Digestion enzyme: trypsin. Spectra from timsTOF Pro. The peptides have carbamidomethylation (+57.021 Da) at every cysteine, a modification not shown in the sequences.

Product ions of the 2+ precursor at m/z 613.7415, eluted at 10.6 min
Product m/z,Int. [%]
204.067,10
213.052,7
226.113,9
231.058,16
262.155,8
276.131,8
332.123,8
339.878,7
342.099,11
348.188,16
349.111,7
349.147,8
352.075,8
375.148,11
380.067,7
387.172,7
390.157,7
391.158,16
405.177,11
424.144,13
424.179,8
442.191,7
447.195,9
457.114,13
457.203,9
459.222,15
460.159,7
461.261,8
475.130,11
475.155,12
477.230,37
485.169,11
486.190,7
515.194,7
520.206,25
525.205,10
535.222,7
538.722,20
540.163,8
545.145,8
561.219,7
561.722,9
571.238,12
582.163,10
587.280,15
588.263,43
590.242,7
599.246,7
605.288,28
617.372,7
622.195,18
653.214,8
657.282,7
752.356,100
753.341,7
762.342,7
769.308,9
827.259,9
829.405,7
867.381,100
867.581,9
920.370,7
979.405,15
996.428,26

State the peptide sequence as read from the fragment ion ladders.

A neutral mass of 1225.468 Da follows from the precursor at m/z 613.7415 with charge 2+.

y ladder, read from the C-terminal end, beginning with water plus a proton (19.018):
y? 348.188: +329.170 = an open gap
y? 477.230: +129.042 = E
y? 605.288: +128.058 = Q
y? 752.356: +147.068 = F
y? 867.381: +115.025 = D
y? 996.428: +129.047 = E
The gap from the last y ion to the whole peptide (MH+) is 230.05, which corresponds to a gap consistent with D + D

From a start of one proton (1.007), the b ions read from the N-terminal end:
b2 231.058: +230.051 = a gap consistent with D + D
b4 475.130: +244.072 = a gap that could be D + E, or M(+15.99) + P
b5 622.195: +147.065 = F

Reading, N- to C-terminus: [gap 230.051]EDFQE[gap 329.170] (unresolved stretches are given as masses).

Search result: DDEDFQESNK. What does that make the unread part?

DD weighs 230.054, for the gap of 230.051.
SNK weighs 329.170, for the gap of 329.170.
Its calculated mass is 1225.473 Da, and the precursor gives 1225.468.

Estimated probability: 99%
Marked peaks: 867.381 = y7, 752.356 = y6, 588.263 = y5-17, 477.230 = y4, 605.288 = y5, 996.428 = y8, 520.206 = int. EDFQ, 622.195 = b5, 391.158 = int. DFQ, 348.188 = y3, 231.058 = b2, 587.280 = y5-18, 459.222 = y4-18, 979.405 = y8-17, 457.114 = b4-18, 475.130 = b4, 405.177 = int. FQE, 213.052 = b2-18